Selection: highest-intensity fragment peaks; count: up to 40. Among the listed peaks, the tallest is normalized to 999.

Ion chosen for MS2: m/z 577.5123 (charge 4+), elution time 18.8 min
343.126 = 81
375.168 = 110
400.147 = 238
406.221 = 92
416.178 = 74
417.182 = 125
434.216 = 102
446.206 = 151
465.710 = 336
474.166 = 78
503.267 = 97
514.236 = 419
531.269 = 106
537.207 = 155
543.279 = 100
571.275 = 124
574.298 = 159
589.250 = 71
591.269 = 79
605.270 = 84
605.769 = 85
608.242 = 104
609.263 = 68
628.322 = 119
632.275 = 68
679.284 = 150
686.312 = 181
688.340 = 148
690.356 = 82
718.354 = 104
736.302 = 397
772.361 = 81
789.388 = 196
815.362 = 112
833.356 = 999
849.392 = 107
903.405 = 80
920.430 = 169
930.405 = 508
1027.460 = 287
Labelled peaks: 400.147 [y3 +HDE], 537.207 [y4 +H], 608.242 [y5 +A], 679.284 [y6 +A], 736.302 [y7 +G], 833.356 [y8 +P], 417.182 [y8^2], 930.405 [y9 +P], 465.710 [y9^2], 1027.460 [y10 +P], 514.236 [y10^2], 849.392 [y16-NH3^2], 343.126 [b4-NH3], 474.166 [b5-NH3], 375.168 [internal-PNY], 434.216 [internal-PGAAH], 446.206 [internal-PNYA], 503.267 [internal-KPNY], 531.269 [internal-PPGAAH], 571.275 [internal-PGAAHH]
Interpretation: SGSQMTNKPNYAPPPGAAHHDE isolated at M+1
Confidence: 55%
Also possible: SGSQ[Deamidated]MTNKPNYAPPPGAAHHDE (20%); SGSQMTN[Deamidated]KPNYAPPPGAAHHDE (5%); SGSQMTNKPN[Deamidated]YAPPPGAAHHDE (5%)
Protein: LIM zinc-binding domain-containing protein (BJG266_LOCUS4070, A0A813PR59) | Protein positions: 93-114

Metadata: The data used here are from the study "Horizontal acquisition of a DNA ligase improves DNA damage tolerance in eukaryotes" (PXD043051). Sample from Adineta vaga. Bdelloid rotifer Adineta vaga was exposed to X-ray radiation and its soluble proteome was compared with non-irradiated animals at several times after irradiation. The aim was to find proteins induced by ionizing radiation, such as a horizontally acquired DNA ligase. Conditions of this sample: material: whole animal soluble protein extract. The peptides come from proteins digested with trypsin. Spectra from timsTOF Pro.